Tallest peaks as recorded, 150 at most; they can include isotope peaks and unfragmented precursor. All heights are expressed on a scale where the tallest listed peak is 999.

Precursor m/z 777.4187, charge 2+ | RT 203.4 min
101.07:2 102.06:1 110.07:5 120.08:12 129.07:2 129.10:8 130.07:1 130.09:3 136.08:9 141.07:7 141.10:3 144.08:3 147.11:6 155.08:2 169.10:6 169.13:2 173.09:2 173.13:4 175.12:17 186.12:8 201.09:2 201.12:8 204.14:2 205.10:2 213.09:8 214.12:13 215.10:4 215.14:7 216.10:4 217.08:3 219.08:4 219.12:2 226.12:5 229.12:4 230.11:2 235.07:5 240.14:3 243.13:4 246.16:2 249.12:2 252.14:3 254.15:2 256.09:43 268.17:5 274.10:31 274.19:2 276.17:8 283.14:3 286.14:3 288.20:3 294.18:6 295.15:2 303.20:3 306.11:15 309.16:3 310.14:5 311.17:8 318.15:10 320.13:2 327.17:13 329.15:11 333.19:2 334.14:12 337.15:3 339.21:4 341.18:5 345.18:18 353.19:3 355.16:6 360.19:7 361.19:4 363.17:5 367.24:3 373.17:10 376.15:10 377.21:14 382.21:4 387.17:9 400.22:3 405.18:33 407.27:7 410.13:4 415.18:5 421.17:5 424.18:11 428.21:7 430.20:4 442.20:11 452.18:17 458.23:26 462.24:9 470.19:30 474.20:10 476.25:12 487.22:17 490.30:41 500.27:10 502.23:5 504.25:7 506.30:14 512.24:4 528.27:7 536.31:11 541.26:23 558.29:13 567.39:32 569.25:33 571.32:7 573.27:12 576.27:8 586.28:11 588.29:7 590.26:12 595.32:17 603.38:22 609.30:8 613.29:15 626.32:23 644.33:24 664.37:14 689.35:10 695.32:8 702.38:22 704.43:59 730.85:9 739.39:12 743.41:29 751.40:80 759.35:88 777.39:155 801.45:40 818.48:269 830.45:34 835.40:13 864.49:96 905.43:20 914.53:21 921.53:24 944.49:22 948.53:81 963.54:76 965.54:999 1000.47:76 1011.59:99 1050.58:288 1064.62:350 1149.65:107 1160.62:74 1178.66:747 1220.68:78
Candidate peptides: {"VSM(+15.99)AVSVLSQELFK": 0.99}
Mods: oxidation on M3
Formula: C69H116N16O22S
Error: +3.7 ppm
Intensity explained: 16%
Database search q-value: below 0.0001
From protein: proteasome endopeptidase complex (BN1205_050900, B6KVJ3)
Order not fixed by the main ion series: V1-M3, S6-V7
Interpreted peaks: immonium Q = 101.07, immonium E = 102.06, immonium F = 120.08, y1-18 = 129.10, y1-17 = 130.09, y1 = 147.11, b2-18 = 169.10, y2 = 294.18, b3 = 334.14, b4-64 = 341.18, b4-18 = 387.17, b4 = 405.18, y3 = 407.27, b5 = 504.25, y4 = 536.31, b6-18 = 573.27, y5 = 664.37, y6 = 751.40, y7 = 864.49, y9 = 1050.58, y10 = 1149.65, y11 = 1220.68
Looks chimeric with: GTDVNVFNTILTTR (2+), giving y1 = 175.12, b3 = 274.10, y2 = 276.17, b4 = 373.17, y3 = 377.21, b5 = 487.22, y4 = 490.30, b6 = 586.28, y5 = 603.38, y6 = 704.43, y7 = 818.48, y8 = 965.54, y9 = 1064.62, y10 = 1178.66

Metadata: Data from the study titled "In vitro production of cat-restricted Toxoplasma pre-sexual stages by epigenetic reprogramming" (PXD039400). Species listed for the study: Homo sapiens and Toxoplasma gondii RH. Conditions of this sample: strain: RH AP2XII-1 mAID / AP2XI-2 mAID; material: infected human foreskin fibroblast cells; genotype: AP2XII-1 and AP2XI-2 conditional double knockdown (auxin-inducible degron); treatment: indole-3-acetic acid (AP2 depletion); time: 48 h; medium: DMEM with 10% fetal bovine serum. The protease here was trypsin. Instrument for these spectra: Q Exactive HF.